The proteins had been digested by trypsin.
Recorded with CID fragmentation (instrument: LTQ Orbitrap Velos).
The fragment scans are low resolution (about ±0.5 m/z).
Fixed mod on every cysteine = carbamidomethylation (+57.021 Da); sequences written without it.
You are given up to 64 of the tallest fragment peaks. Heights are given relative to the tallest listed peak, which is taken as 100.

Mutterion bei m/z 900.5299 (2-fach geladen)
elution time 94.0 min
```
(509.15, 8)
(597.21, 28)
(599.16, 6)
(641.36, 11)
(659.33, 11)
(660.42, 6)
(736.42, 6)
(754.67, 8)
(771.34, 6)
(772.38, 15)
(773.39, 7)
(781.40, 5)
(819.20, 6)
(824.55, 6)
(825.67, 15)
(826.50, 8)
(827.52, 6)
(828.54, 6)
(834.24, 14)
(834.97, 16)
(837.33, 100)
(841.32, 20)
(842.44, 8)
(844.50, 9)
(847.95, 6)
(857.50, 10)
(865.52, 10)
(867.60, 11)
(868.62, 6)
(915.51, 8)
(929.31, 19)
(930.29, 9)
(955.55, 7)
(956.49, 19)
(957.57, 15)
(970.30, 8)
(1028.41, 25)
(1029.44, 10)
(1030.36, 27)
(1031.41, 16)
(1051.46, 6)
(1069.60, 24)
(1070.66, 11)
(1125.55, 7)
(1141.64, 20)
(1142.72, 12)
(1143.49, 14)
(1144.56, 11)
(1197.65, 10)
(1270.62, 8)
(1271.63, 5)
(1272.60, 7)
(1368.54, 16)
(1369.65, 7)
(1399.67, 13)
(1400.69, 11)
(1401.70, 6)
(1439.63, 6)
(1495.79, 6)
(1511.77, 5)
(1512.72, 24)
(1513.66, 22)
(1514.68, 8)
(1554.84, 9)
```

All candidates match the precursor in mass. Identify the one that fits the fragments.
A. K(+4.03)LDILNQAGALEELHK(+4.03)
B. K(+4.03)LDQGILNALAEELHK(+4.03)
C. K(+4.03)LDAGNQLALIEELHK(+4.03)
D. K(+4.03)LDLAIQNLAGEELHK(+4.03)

Answer: C
b and y ions matched in the spectrum: 12 for A, 13 for B, 18 for C and 10 for D.

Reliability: high
Labelled peaks: 641.36 y5-H2O, 659.33 y5, 660.42 y5 isotope, 772.38 y6, 773.39 y6 isotope, 844.50 b8, 915.51 b9, 956.49 y8, 957.57 y8 isotope, 1028.41 b10, 1029.44 b10 isotope, 1069.60 y9, 1070.66 y9 isotope, 1141.64 b11, 1142.72 b11 isotope, 1197.65 y10, 1270.62 b12, 1271.63 b12 isotope, 1399.67 b13, 1400.69 b13 isotope, 1439.63 y13, 1495.79 b14-NH3, 1512.72 b14, 1513.66 b14 isotope, 1554.84 y14